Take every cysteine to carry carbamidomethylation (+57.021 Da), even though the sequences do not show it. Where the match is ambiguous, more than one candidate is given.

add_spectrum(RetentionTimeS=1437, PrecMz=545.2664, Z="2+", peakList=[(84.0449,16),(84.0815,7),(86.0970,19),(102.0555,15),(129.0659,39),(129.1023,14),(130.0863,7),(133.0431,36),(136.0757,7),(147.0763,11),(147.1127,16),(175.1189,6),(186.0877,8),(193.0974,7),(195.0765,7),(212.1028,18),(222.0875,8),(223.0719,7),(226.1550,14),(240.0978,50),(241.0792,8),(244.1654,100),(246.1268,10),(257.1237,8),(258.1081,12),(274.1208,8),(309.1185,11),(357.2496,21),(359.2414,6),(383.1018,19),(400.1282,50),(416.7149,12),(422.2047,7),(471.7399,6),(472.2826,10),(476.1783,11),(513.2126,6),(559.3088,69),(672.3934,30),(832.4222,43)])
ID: EQCLSDLPK
ID confidence: 0.99
Formula: C45H76N12O17S | Theoretical neutral mass: 1088.5172 Da | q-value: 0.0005 | Source protein: Cellulase (PSYICH_LOCUS15032, A0A9P0DDW4) | Protein positions: 187-195 | Species: Psylliodes chrysocephalus | Measured neutral mass: 1088.518 Da
Labelled peaks: 84.0449 immonium E-H2O; 84.0815 immonium K-NH3; 86.0970 immonium L/I; 102.0555 a1; 129.1023 y1-H2O; 130.0863 y1-NH3; 133.0431 immonium C(cam); 147.1127 y1; 226.1550 y2-H2O; 240.0978 b2-H2O; 241.0792 b2-NH3; 244.1654 y2; 246.1268 internal CL-CO; 258.1081 b2; 274.1208 internal CL; 357.2496 y3; 400.1282 b3-H2O; 416.7149 y7^2; 471.7399 y8-H2O^2; 476.1783 internal CLSD; 513.2126 b4-H2O; 559.3088 y5; 672.3934 y6; 832.4222 y7

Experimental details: The specimen is from Psylliodes chrysocephalus. Experimental condition: material: whole body, adult females (pool of 4). The peptides come from proteins digested with trypsin. Spectra were recorded on Q Exactive using HCD fragmentation.